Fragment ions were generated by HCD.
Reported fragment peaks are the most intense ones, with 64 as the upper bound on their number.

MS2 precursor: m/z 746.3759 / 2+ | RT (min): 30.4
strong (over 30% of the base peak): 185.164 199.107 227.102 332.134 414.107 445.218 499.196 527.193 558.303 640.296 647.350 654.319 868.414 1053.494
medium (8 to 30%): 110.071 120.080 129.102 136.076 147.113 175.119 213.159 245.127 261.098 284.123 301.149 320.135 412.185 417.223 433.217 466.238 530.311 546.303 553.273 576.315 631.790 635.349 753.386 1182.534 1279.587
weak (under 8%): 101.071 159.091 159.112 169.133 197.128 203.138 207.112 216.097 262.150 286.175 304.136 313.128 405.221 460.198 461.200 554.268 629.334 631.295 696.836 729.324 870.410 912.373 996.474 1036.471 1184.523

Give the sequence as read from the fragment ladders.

The neutral mass calculated from the precursor m/z 746.3759 and charge 2+ is 1490.737 Da.

y ions read from the C-terminal end; the starting point is water plus a proton (19.018):
y1 175.119: +156.101 = R
y2 262.150: +87.031 = S
y4 466.238: +204.088 = possibly F + G
y5 553.273: +87.035 = S
y6 654.319: +101.046 = T
y7 753.386: +99.067 = V
y8 868.414: +115.028 = D
y9 996.474: +128.060 = Q
y10 1053.494: +57.020 = G
y11 1182.534: +129.040 = E
y12 1279.587: +97.053 = P
What remains between the final y ion and the whole peptide (MH+)? 212.16 = possibly L/I + V

Together the steps give <212.16>PEGQDVTS<204.088>SR, with each open stretch written as its mass.

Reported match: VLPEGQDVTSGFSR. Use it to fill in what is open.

212.16 Da is VL, whose residues add up to 212.152.
204.088 Da is GF, whose residues add up to 204.090.
The peptide's calculated mass is 1490.737 Da.

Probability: 99%
Marked peaks:
- y1 +R, 175.119
- y2 +S, 262.150
- y4 +GF, 466.238
- y5 +S, 553.273
- y6 +T, 654.319
- y7 +V, 753.386
- y8 +D, 868.414
- y9 +Q, 996.474
- y10 +G, 1053.494
- y11 +E, 1182.534
- y12 +P, 1279.587
- y12++, 640.296
- y13++ +L, 696.836
- b2 +VL, 213.159
- y10-NH3, 1036.471
- y12-H2O++, 631.295
- y12-NH3++, 631.790
- a2, 185.164
- int PEG, 284.123
- immonium Q, 101.071
- immonium F, 120.080